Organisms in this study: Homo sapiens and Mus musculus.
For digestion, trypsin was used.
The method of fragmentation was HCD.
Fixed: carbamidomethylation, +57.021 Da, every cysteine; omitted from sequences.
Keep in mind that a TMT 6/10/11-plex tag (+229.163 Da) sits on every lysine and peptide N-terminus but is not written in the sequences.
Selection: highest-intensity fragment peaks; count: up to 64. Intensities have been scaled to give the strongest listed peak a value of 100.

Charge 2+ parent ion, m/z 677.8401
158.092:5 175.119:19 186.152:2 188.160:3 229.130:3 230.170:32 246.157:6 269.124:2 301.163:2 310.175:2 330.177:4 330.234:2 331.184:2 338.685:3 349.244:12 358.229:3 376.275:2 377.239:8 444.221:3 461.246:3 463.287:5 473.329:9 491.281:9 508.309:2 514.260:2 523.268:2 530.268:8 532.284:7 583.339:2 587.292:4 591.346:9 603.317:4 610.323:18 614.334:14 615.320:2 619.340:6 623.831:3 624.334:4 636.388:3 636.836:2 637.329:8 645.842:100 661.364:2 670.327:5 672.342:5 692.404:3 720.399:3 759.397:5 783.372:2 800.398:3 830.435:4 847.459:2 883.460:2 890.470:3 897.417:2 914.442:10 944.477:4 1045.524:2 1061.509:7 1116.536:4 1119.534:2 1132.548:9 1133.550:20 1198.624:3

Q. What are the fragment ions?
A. 175.119 y1; 246.157 y2; 461.246 y4; 532.284 y5; 377.239 b1; 491.281 b2; 619.340 b3; 158.092 y1-NH3; 229.130 y2-NH3; 330.177 y3-NH3; 444.221 y4-NH3; 615.320 y6-CH4SO; 672.342 y7-CH4SO; 800.398 y8-CH4SO; 914.442 y9-CH4SO; 759.397 b5-CH4SO; 830.435 b6-CH4SO; 944.477 b7-CH4SO; 1045.524 b8-CH4SO; 349.244 a1; 463.287 a2; 591.346 a3; 645.842 precursor-CH4SO++; 230.170 intact tag

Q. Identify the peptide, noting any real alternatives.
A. FNQGM(ox)ANTAR
How sure: secure
Close rivals: -